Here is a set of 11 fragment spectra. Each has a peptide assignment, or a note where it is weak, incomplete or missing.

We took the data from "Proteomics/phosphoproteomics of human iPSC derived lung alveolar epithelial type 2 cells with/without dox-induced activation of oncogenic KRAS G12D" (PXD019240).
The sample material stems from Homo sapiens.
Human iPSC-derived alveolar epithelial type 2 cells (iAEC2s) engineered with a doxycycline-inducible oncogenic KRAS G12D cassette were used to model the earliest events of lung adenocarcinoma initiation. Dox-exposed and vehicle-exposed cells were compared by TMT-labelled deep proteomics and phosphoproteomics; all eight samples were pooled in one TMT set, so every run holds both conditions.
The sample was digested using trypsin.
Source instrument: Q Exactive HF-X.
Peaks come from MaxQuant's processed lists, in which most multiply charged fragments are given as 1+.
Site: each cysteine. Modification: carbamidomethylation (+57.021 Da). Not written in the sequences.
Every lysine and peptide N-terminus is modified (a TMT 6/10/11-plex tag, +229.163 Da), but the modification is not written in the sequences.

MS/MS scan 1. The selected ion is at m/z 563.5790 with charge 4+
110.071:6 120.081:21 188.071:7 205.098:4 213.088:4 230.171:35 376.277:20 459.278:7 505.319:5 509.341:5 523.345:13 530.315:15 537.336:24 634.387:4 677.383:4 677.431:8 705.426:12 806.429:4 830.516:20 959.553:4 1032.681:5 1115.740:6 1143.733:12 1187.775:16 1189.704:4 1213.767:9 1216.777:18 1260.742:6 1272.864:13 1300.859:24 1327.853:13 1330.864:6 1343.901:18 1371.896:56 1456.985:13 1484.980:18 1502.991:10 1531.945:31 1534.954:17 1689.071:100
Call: TQAFEADNLKGLEK, good
Interpreted peaks:
ion	m/z
imm. F	120.081
intact tag	230.171
y1	376.277
b2	459.278
y2	505.319
b3	530.315
b4	677.383
b5	806.429
y5	1032.681

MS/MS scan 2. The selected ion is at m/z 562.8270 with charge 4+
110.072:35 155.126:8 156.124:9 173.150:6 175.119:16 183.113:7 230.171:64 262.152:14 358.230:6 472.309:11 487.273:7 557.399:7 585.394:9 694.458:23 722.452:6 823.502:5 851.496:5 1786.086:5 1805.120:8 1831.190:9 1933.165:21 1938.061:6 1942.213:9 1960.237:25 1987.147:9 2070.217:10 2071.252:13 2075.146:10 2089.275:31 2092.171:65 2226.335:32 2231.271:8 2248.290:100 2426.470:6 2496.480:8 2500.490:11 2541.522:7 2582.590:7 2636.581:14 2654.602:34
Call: QETQGLQKEKESR, good
Interpreted peaks:
ion	m/z
y1	175.119
intact tag	230.171
y2	262.152
b1	358.230
b2	487.273
b11	1987.147
precursor	2248.290

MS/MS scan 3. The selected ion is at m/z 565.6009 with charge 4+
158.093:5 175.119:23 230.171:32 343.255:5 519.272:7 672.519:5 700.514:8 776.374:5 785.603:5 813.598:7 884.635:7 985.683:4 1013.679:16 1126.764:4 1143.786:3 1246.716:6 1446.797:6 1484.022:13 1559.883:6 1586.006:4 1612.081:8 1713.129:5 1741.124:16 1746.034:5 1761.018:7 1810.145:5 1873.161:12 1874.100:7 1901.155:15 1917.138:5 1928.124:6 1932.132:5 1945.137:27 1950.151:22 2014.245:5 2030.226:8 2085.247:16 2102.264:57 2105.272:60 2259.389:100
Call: LKLAELKQECLAR, firm
Interpreted peaks:
ion	m/z
y1-NH3	158.093
y1	175.119
intact tag	230.171
b1	343.255
y4	519.272
a2	672.519
b2	700.514
y6	776.374
a3	785.603
b3	813.598
b4	884.635
a5	985.683
b5	1013.679
b6	1126.764
y8	1246.716
y10	1446.797
b7	1484.022
y11	1559.883
b8	1612.081
a9	1713.129
b9	1741.124
a10	1873.161
b10	1901.155
y12	1917.138
b11	2014.245
precursor	2259.389

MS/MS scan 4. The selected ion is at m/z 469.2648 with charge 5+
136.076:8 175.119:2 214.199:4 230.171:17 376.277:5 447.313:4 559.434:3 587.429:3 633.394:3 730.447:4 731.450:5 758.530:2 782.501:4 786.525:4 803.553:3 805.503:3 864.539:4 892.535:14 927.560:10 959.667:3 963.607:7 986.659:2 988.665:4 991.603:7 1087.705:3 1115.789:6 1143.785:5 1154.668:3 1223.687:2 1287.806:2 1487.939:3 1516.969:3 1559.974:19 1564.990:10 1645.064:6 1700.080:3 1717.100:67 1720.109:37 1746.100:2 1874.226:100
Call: KSMSVYCTPNKPSR, good
Interpreted peaks:
ion	m/z
imm. Y	136.076
y1	175.119
intact tag	230.171
a1	559.434
b1	587.429
b3	805.503
a4	864.539
b4	892.535
y6	927.560
a5	963.607
b5	991.603
b6	1154.668

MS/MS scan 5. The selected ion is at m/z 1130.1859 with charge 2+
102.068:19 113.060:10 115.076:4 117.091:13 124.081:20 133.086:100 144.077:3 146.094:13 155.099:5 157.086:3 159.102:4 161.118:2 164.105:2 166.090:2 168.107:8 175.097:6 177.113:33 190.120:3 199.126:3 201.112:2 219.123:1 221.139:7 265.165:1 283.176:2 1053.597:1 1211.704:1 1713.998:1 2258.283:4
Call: LAPIPVELAPTVGVSVALQR, tentative
Interpreted peaks: no assignments

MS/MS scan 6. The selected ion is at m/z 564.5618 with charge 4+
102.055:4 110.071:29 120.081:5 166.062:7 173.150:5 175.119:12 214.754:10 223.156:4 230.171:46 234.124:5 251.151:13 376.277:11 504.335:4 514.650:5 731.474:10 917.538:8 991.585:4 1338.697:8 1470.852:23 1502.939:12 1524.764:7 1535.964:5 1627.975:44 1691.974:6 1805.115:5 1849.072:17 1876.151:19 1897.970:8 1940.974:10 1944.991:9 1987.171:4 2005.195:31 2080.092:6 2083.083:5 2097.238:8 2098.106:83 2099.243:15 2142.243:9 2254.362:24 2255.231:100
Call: TSKESMSEADRAQK, good
Interpreted peaks:
ion	m/z
imm. E	102.055
intact tag	230.171
y1	376.277
y2	504.335
y4	731.474
y6	917.538
b5	991.585
b8	1338.697
b10	1524.764
precursor	2255.231

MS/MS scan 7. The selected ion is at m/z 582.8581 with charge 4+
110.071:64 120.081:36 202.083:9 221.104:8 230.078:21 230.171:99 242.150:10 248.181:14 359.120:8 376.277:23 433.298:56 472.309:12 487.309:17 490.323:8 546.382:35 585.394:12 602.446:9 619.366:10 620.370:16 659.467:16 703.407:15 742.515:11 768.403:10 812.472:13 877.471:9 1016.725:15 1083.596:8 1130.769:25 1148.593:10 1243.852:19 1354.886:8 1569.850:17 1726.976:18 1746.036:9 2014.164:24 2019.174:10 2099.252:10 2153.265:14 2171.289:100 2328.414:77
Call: NYFNEKKDILK, tentative; alternatively ILGAGARAPSRWLGFLGK, speculative
Interpreted peaks, taking the likeliest candidate:
ion	m/z
imm. F	120.081
intact tag	230.171
y1	376.277
y3	602.446
b8	1726.976
precursor	2328.414

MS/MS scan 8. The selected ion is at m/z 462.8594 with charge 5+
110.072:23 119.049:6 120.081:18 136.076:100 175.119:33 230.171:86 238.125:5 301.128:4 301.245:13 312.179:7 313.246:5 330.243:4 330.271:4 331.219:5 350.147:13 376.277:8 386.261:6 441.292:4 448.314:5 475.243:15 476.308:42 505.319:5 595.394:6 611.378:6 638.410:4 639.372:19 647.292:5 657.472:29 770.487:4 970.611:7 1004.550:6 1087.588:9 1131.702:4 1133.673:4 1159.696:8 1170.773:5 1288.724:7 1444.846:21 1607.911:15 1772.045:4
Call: VFYYKM(ox)KGDYHR, firm
Interpreted peaks:
ion	m/z
imm. H	110.072
imm. F	120.081
imm. Y	136.076
y1	175.119
intact tag	230.171
y3++	238.125
a1	301.245
y2	312.179
a2	448.314
y3	475.243
b2	476.308
a3	611.378
b3	639.372
y5	647.292
y6	1004.550
y7-CH4SO	1087.588
a5	1131.702
b5	1159.696
b6-H2O	1288.724
y8-CH4SO	1444.846
y9-CH4SO	1607.911
b9-CH4SO	1772.045

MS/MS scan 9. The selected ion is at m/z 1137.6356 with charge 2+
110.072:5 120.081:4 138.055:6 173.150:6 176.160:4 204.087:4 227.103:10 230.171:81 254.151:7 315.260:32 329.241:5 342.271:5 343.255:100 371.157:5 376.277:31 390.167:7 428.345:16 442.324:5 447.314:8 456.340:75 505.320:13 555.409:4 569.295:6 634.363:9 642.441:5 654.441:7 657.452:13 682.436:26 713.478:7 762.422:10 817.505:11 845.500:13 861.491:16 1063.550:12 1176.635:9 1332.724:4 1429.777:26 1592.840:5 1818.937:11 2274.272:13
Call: LLPEYPGVLSDVQEEK, firm
Interpreted peaks:
ion	m/z
internal PE	227.103
intact tag	230.171
internal PGV	254.151
a1	315.260
b1	343.255
y1	376.277
internal PEY	390.167
a2	428.345
b2	456.340
y2	505.320
internal PGVLSD	569.295
y3	634.363
a4	654.441
b4	682.436
y4	762.422
a5	817.505
b5	845.500
y5	861.491
y7	1063.550
y8	1176.635
y10	1332.724
y11	1429.777
y12	1592.840
y14	1818.937
precursor	2274.272

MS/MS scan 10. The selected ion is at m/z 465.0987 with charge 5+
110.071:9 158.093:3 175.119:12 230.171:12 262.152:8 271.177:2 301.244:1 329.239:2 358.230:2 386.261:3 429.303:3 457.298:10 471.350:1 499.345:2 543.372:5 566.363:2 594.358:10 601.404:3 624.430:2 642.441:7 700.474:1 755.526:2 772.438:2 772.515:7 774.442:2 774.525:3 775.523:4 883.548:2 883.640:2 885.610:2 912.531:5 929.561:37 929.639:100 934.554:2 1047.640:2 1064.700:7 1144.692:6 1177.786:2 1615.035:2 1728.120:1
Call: AGVHIKLPLLSKDSR, firm
Interpreted peaks:
ion	m/z
imm. H	110.071
y1-NH3	158.093
y1	175.119
intact tag	230.171
y2	262.152
b2	358.230
a3	429.303
b3	457.298
a4	566.363
b4	594.358
internal PLLSKD	883.548
y6	934.554
y7	1047.640
b6	1064.700
y8	1144.692
b7	1177.786
y10	1615.035
y11	1728.120

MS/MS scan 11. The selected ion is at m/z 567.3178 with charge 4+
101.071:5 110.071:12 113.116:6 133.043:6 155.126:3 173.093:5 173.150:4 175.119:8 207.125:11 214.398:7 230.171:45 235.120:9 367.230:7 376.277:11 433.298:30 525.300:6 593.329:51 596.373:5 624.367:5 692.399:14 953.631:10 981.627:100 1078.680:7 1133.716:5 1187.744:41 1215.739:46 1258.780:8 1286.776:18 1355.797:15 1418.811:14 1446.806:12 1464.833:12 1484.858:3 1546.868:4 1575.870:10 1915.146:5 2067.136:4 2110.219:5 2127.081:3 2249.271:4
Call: HTGVKPHACQVCGK, firm
Interpreted peaks:
ion	m/z
imm. Q	101.071
imm. H	110.071
imm. C(cam)	133.043
internal PH-CO	207.125
intact tag	230.171
internal PH	235.120
b1	367.230
y1	376.277
y2	433.298
b3	525.300
y3	593.329
a4	596.373
b4	624.367
y4	692.399
a5	953.631
b5	981.627
b6	1078.680
a7	1187.744
b7	1215.739
a8	1258.780
b8	1286.776
a9	1418.811
b9	1446.806